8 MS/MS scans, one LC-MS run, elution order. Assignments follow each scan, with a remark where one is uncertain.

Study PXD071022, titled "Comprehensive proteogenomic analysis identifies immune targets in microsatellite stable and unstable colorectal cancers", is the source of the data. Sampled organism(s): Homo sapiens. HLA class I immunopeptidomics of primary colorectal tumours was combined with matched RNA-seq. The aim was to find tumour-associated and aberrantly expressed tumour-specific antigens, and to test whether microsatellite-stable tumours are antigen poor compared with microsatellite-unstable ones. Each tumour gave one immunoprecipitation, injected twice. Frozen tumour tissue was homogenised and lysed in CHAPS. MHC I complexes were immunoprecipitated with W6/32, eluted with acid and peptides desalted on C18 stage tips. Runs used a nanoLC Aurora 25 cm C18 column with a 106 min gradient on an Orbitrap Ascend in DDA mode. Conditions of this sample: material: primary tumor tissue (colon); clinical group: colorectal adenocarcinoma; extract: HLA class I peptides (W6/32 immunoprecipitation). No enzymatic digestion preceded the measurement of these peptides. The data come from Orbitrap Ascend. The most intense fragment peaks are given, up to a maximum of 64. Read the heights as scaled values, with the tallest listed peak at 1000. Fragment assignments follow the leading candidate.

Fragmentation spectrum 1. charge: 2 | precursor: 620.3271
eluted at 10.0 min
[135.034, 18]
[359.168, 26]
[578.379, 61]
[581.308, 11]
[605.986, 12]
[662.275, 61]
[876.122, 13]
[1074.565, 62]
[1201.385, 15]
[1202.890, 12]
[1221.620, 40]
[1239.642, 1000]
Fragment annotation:
359.168 → b3
578.379 → y4
662.275 → b6
1074.565 → b9
1239.642 → p
Top candidate: RSDTSDKRKF (confidence 90%)
Stretches of unproven order: R1-D3, T4-D6, K7-K9

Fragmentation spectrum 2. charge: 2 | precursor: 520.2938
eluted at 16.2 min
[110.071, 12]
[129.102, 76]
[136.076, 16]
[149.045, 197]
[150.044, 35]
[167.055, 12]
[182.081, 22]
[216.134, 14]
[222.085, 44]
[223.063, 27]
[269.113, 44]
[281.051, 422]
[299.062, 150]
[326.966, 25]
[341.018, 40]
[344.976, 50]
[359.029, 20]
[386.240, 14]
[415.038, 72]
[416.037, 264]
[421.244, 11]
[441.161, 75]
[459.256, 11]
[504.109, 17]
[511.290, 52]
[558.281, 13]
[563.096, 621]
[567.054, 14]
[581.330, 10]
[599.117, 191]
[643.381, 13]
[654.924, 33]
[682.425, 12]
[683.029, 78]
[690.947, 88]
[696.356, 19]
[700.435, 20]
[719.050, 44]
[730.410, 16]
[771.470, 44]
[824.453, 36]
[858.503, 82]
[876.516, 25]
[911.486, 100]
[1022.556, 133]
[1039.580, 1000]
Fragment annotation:
136.076 → imm(Y)
182.081 → y1
216.134 → b2
269.113 → y2
386.240 → b7 2+
421.244 → b8-NH3 2+
459.256 → b4
511.290 → p-H2O 2+
581.330 → y5
682.425 → b6-H2O
696.356 → y6
700.435 → b6
771.470 → b7
824.453 → y7
858.503 → b8
911.486 → y8
1039.580 → p
Top candidate: KSKDKIASY (confidence 90%)
Stretches of unproven order: K5-I6

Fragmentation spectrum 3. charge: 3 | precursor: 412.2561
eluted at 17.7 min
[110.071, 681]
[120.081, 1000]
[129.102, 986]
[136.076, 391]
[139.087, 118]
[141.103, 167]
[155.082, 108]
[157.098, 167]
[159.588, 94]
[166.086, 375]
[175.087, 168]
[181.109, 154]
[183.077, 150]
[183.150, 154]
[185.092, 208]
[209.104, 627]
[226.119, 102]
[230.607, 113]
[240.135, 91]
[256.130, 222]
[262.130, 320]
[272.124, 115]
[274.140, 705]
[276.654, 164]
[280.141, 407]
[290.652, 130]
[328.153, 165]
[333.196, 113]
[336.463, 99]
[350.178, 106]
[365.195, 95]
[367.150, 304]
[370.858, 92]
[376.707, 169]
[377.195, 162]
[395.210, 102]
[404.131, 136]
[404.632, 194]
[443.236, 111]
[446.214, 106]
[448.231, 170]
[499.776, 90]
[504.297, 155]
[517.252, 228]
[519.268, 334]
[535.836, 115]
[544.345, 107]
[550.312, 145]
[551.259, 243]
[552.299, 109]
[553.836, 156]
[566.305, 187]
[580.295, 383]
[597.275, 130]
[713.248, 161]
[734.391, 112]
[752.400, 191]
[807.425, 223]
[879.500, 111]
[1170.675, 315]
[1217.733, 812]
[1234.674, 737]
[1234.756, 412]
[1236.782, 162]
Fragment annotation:
120.081 → imm(F)
166.086 → y1
504.297 → y8 2+
553.836 → y9 2+
879.500 → y7
1234.756 → p
Top candidate: KVKKIQKDTF (confidence 90%)
Stretches of unproven order: K4-T9

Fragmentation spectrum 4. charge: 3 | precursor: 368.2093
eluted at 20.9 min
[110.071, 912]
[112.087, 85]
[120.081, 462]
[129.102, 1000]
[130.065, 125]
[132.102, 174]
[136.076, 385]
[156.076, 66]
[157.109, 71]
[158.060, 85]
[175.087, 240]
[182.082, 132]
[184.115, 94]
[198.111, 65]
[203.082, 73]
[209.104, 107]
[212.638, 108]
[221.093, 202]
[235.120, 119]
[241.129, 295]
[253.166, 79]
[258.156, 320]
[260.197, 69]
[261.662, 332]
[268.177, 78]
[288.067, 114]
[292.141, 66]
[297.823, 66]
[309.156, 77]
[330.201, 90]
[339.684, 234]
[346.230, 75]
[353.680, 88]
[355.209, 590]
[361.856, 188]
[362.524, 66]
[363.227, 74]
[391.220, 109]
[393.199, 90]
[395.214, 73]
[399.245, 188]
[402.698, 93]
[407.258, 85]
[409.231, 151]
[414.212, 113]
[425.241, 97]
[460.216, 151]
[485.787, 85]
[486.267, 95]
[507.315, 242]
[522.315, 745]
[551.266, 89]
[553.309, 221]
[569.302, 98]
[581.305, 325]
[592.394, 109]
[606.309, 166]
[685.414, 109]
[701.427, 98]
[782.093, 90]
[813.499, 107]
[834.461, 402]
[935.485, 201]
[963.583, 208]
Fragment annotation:
110.071 → imm(H)
112.087 → imm(R-NH3)
132.102 → y1
241.129 → b2-NH3
258.156 → b2
261.662 → y4 2+
339.684 → b6 2+
355.209 → b3
391.220 → PRH internal
486.267 → b8 2+
522.315 → y4
553.309 → a5
581.305 → b5
834.461 → b7
Top candidate: TRPPEPRHI (confidence 99%)
Stretches of unproven order: T1-R2, P4-E5

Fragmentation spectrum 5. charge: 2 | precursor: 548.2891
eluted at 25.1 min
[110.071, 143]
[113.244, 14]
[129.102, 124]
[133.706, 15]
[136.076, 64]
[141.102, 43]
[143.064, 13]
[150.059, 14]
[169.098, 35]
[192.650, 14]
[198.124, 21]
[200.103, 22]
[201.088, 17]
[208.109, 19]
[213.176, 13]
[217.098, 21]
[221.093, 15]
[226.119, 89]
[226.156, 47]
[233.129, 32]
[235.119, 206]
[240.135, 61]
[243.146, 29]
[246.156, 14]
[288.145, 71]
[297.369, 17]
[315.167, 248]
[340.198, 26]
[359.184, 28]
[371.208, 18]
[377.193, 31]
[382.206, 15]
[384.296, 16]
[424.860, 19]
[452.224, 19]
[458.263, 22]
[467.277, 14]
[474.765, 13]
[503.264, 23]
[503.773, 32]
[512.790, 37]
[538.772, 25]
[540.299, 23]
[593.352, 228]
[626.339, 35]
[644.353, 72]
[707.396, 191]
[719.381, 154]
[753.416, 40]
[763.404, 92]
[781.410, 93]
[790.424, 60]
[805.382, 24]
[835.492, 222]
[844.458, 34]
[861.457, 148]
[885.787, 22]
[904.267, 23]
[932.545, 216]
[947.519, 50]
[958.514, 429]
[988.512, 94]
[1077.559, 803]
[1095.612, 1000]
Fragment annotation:
110.071 → imm(H)
200.103 → y2-H2O
201.088 → y2-NH3
235.119 → b2
240.135 → PAA internal
288.145 → b3-H2O
315.167 → y3
359.184 → b4-H2O
377.193 → b4
382.206 → b8-H2O 2+
452.224 → y4
626.339 → b7-H2O
644.353 → b7
719.381 → y7
753.416 → a8
763.404 → b8-H2O
781.410 → b8
790.424 → y8
861.457 → y9
958.514 → y10
988.512 → b10-H2O
Top candidate: HPAAPAVHPQA (confidence 99%)
Stretches of unproven order: P5-V7, P9-A11

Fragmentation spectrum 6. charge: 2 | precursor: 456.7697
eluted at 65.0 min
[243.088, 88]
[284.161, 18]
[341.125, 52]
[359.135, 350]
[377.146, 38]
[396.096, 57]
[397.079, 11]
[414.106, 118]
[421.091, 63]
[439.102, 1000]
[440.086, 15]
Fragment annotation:
284.161 → y3
Top candidate: APLPHLPPA (confidence 60%)

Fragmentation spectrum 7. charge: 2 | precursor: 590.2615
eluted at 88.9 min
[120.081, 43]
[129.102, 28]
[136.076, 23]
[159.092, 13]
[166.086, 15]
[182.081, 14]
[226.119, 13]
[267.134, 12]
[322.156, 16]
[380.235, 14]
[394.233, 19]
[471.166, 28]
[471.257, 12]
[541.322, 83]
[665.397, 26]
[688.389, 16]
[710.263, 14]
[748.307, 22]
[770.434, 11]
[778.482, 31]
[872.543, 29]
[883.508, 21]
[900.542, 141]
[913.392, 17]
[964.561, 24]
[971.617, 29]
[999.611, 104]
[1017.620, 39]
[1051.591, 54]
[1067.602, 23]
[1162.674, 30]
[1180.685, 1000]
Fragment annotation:
120.081 → imm(F)
166.086 → y1
267.134 → y2
471.166 → b4
748.307 → b7-H2O
913.392 → b8
Top candidate: HSMDPPTFTF (confidence 90%)
Stretches of unproven order: H1-D4, P5-F8

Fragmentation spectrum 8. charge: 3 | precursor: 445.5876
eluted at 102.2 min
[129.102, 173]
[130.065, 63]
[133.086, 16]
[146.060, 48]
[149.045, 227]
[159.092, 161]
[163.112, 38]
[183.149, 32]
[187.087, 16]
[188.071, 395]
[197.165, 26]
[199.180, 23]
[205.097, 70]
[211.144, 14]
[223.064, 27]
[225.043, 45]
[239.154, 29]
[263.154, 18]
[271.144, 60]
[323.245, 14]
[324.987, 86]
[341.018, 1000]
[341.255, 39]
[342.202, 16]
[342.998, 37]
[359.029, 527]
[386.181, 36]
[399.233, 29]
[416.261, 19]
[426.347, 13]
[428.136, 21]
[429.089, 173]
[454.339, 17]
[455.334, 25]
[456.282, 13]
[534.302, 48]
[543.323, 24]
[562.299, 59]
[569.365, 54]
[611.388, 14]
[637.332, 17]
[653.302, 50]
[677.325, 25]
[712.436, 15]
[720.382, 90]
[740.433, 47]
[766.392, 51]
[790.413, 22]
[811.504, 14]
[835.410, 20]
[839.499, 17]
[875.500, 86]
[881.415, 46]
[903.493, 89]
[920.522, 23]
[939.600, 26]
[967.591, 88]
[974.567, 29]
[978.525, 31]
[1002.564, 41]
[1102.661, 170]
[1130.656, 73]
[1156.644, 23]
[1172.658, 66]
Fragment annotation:
159.092 → imm(W)
187.087 → y1-H2O
205.097 → y1
211.144 → b2-NH3
323.245 → b3-H2O
341.255 → b3
426.347 → a4
454.339 → b4
569.365 → b5
653.302 → y4
766.392 → y5
881.415 → y6
939.600 → a8
967.591 → b8
1102.661 → a9
1130.656 → b9
Top candidate: KVLIDIREYW (confidence 90%)
Stretches of unproven order: K1-L3, R7-E8